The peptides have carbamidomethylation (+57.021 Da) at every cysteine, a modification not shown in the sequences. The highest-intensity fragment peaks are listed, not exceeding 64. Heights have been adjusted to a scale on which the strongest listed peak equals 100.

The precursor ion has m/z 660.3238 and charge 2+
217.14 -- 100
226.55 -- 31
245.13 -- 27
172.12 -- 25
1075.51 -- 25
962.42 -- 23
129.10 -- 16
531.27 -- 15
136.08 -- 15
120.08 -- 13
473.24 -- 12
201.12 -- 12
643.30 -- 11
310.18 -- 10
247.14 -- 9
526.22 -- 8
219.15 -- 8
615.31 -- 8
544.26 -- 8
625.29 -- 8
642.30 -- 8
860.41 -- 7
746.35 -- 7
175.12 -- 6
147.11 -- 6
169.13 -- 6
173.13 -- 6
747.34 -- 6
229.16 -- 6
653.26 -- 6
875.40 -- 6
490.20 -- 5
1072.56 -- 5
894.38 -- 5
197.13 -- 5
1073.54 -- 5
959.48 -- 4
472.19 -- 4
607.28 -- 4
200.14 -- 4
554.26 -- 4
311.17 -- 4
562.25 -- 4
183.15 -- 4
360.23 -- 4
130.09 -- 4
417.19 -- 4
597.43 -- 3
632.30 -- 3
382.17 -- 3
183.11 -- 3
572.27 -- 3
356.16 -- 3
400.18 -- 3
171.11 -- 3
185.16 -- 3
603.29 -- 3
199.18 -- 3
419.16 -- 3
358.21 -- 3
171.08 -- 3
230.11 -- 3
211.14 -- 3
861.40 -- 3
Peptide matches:
* MIISEMAAYYK: 0.50
* MLISEMAAYYK: 0.50
Ions assigned under the best match: y1-18 = 129.10, y1-17 = 130.09, immonium Y = 136.08, y1 = 147.11, int(IS-28) = 173.13, int(IS-18) = 183.11, int(IS) = 201.12, a2 = 217.14, b2 = 245.13, y2 = 310.18, b3 = 358.21, int(SEMA) = 419.16, y3 = 473.24, y5 = 615.31, y6 = 746.35, y7 = 875.40, y8 = 962.42, y9 = 1075.51

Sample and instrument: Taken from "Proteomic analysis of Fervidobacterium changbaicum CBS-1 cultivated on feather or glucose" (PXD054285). Organism of origin: Fervidobacterium changbaicum. Sample details: strain: CBS-1; genome: CP026721. Proteins were digested with trypsin. Instrument used: Orbitrap Exploris 480.